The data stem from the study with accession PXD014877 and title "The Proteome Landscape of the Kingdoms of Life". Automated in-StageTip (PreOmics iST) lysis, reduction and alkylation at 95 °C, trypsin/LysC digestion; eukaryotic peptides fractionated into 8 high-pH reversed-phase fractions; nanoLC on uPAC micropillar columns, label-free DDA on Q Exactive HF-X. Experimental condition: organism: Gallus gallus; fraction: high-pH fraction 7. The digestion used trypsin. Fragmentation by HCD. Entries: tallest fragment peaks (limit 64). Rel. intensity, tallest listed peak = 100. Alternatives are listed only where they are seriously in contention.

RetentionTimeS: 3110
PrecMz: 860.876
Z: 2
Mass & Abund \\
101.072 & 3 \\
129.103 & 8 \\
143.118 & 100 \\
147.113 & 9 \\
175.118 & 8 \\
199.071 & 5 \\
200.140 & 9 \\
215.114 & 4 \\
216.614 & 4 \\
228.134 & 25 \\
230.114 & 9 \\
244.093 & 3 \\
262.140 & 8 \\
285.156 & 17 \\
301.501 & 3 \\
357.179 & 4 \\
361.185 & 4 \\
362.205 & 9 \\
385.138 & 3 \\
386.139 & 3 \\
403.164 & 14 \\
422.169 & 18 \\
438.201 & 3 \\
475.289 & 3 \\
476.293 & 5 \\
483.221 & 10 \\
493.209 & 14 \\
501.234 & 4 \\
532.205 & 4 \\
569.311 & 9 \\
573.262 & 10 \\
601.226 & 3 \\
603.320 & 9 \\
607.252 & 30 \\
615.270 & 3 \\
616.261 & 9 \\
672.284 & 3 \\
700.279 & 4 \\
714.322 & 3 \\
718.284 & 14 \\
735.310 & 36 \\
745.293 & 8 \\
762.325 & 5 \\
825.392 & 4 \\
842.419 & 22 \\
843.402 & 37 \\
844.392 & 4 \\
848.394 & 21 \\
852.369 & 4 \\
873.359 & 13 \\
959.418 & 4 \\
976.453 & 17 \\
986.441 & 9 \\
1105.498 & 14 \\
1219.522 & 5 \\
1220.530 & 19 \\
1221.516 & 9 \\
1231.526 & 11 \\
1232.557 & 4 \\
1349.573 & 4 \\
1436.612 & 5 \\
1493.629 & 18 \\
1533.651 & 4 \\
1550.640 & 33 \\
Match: [Carbamidomethyl]-LGGSEDEQIQNAC[Carbamidomethyl]DK - 85%
Modified residues: carbamidomethylation on the N-terminus and carbamidomethylation on C13
Formula: C67H109N21O30S
Cleavages seen: 14 of 14
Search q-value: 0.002
Assigned peaks: 101.072 immonium Q | 129.103 y(1)-H2O | 143.118 a(1) | 147.113 y(1) | 200.140 a(2) | 228.134 b(2) | 262.140 y(2) | 285.156 b(3) | 422.169 y(3) | 483.221 b(5)-H2O | 493.209 y(4) | 501.234 b(5) | 607.252 y(5) | 616.261 b(6) | 718.284 y(6)-NH3 | 735.310 y(6) | 848.394 y(7) | 852.369 precursor-NH3++ | 873.359 b(8) | 959.418 y(8)-NH3 | 976.453 y(8) | 986.441 b(9) | 1105.498 y(9) | 1220.530 y(10) | 1349.573 y(11) | 1436.612 y(12) | 1493.629 y(13) | 1550.640 y(14)